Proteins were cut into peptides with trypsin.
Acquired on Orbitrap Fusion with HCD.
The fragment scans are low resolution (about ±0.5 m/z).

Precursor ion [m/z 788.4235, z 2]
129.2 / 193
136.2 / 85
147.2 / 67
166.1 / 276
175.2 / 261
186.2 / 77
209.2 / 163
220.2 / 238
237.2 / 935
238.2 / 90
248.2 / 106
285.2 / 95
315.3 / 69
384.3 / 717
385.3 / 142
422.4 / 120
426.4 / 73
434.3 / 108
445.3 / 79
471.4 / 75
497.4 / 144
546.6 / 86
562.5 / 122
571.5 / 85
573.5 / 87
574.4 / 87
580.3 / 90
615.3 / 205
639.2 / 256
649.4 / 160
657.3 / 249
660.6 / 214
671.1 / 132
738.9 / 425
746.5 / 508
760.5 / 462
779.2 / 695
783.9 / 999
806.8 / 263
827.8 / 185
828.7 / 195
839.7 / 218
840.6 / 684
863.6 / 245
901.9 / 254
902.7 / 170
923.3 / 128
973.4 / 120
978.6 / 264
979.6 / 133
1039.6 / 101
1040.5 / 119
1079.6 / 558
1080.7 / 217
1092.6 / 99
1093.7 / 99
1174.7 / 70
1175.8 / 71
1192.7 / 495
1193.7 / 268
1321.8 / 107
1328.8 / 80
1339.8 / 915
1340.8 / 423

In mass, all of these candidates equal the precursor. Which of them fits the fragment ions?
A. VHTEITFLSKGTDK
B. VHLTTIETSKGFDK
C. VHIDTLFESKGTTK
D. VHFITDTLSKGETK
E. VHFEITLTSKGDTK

VHFITDTLSKGETK, labeled D. b and y ions that find a matching peak: 7 for A, 4 for B, 6 for C, 16 for D and 10 for E.

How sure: secure, 99%
Ions assigned: [(129.2, "y1-H2O"), (147.2, "y1"), (209.2, "a2"), (220.2, "b2-NH3"), (237.2, "b2"), (248.2, "y2"), (384.3, "b3"), (385.3, "b3 M+1"), (434.3, "y4"), (497.4, "b4"), (562.5, "y5"), (580.3, "b5-H2O"), (649.4, "y6"), (738.9, "y13(2+)"), (779.2, "precursor-H2O(2+)"), (863.6, "y8"), (978.6, "y9"), (979.6, "y9 M+1"), (1079.6, "y10"), (1080.7, "y10 M+1"), (1174.7, "y11-H2O"), (1175.8, "y11-NH3"), (1192.7, "y11"), (1193.7, "y11 M+1"), (1321.8, "y12-H2O"), (1328.8, "b12"), (1339.8, "y12"), (1340.8, "y12 M+1")]